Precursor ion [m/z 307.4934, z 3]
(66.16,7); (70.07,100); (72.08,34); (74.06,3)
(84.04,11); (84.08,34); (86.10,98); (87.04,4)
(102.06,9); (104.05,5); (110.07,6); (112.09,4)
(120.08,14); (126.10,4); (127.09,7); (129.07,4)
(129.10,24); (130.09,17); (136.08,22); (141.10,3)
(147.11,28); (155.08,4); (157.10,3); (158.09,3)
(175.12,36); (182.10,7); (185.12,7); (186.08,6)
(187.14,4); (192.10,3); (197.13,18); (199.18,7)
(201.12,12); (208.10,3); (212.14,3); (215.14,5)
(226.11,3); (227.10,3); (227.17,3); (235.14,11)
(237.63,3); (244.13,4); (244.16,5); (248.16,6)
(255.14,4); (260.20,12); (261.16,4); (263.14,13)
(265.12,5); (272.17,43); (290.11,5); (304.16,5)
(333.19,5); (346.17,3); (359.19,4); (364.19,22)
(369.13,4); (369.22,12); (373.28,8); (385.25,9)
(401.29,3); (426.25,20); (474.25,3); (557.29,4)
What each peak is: y1 at 175.12; y2 at 272.17; y3 at 369.22; y3++ at 185.12; y4 at 426.25; y5 at 557.29; b2 at 263.14; b3 at 364.19; y1-NH3 at 158.09; y2-NH3 at 255.14; b3-H2O at 346.17; a2 at 235.14; int. GP-CO at 127.09; int. GP at 155.08; int. YT at 265.12; imm. P at 70.07; imm. V at 72.08; imm. T at 74.06; imm. M at 104.05; imm. R-NH3 at 112.09; imm. Y at 136.08
Hits: {"VYTMGPPR": "very high"}
Modifications: none
Chemical formula: C41H65N11O11S
Monoisotopic mass: 919.4586 Da
Error: -0.2 ppm
Bond coverage: 6 of 7
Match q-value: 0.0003
Measured neutral mass: 919.458 Da
Order taken from the database: V1-Y2

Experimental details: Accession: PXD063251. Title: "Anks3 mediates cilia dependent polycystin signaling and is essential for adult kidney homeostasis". The origin of the sample is Mus musculus. Conditions of this sample: strain: Pkd1 flox/flox; Pax8rtTA; TetOCre; material: primary kidney cell culture; extract: anti-Anks3 immunoprecipitate, 75 kDa gel band. Protease: trypsin. The instrument was Q Exactive Plus.